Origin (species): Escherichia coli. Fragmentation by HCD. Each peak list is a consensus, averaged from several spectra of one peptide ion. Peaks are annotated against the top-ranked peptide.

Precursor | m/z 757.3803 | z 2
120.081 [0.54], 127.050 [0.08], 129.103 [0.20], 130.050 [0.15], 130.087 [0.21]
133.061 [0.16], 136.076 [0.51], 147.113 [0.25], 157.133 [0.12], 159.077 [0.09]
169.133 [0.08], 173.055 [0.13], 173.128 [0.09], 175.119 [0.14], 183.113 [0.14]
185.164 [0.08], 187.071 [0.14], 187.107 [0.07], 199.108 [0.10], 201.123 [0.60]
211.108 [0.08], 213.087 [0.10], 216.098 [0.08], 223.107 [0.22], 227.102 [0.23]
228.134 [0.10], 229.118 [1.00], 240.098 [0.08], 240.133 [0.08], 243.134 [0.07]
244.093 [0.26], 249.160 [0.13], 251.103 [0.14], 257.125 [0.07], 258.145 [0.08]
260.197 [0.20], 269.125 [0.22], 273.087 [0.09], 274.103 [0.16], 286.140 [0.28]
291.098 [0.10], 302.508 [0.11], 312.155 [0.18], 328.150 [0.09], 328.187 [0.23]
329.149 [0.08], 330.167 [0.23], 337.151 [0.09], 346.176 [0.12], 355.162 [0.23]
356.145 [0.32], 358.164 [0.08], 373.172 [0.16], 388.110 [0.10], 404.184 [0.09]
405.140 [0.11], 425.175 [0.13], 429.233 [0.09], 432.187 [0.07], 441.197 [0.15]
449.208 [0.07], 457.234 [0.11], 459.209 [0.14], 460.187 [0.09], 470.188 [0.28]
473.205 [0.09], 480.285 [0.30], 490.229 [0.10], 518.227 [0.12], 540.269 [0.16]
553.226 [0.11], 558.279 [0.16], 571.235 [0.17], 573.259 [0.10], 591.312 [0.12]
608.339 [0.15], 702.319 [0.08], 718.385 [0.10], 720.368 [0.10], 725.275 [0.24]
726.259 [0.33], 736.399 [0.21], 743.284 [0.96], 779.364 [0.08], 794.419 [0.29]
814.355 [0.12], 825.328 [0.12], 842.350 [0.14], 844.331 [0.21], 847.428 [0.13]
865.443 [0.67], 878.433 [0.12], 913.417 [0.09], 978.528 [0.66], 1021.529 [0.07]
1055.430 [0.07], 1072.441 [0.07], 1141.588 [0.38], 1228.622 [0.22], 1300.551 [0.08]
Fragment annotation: {"147.113": "y1+", "260.197": "y2+", "480.285": "y4+", "608.339": "y5+", "736.399": "y6+", "865.443": "y7+", "978.528": "y8+", "1141.588": "y9+", "1228.622": "y10+", "173.055": "b2+", "286.140": "b3+", "373.172": "b4+", "129.103": "y1-H2O+", "130.087": "y1-NH3+", "591.312": "y5-NH3+", "847.428": "y7-H2O+", "355.162": "b4-H2O+", "518.227": "b5-H2O+", "258.145": "a3+", "136.076": "immonium Y"}
Candidate: GDLSYLEQQGYLK, very high
Modified residues: none
Calculated mass: 1512.7460 Da
Matched intensity: 29%